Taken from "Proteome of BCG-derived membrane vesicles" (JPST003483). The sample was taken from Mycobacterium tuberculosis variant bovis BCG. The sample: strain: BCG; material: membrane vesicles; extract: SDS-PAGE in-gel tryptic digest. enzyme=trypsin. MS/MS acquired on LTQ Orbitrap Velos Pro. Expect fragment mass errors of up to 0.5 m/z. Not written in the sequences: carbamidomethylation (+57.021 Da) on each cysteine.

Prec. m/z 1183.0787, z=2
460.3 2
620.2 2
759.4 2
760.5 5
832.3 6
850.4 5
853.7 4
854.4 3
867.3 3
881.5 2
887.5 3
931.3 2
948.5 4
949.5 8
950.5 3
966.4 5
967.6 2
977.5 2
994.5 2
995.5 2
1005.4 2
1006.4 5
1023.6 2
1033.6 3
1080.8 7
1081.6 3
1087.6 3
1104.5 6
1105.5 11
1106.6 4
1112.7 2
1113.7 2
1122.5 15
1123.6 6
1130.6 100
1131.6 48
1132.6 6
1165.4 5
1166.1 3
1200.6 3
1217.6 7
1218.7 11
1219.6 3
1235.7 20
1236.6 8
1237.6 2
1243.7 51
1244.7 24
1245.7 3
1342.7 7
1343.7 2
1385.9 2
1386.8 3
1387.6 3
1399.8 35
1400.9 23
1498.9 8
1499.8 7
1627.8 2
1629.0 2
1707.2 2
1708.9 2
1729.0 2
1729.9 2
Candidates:
#1 QNAYCTEVGVLPGTDFQLQPK: 0.90
Chemical formula: C104H161N27O34S
Monoisotopic mass: 2364.1420 Da
Precursor error: +0.4 ppm
Share of listed intensity explained: 84%
Stretches of unproven order: Q1-C5, T6-E7, G13-D15, F16-K21
Labelled peaks: y10 at 1130.6, y11 at 1243.7, y10 isotope at 1131.6, y13 at 1399.8, y11 isotope at 1244.7, y13 isotope at 1400.9, b11 at 1235.7, b10 at 1122.5, b11-NH3 at 1218.7, b10-NH3 at 1105.5, y14 at 1498.9, b11 isotope at 1236.6, b8-NH3 at 949.5, b11-H2O at 1217.6, y12 at 1342.7, y14 isotope at 1499.8, b10-H2O at 1104.5, b10 isotope at 1123.6, b8 at 966.4, b9-NH3 at 1006.4, b7-NH3 at 850.4, y6 at 760.5, b10-NH3 isotope at 1106.6, b8-H2O at 948.5, y9 at 1033.6, b11-NH3 isotope at 1219.6, b7 at 867.3, b8-NH3 isotope at 950.5, b5-NH3 at 620.2, y10-NH3 at 1113.7, y12 isotope at 1343.7, y16 at 1729.0, b4-NH3 at 460.3, y16 isotope at 1729.9, b9-H2O at 1005.4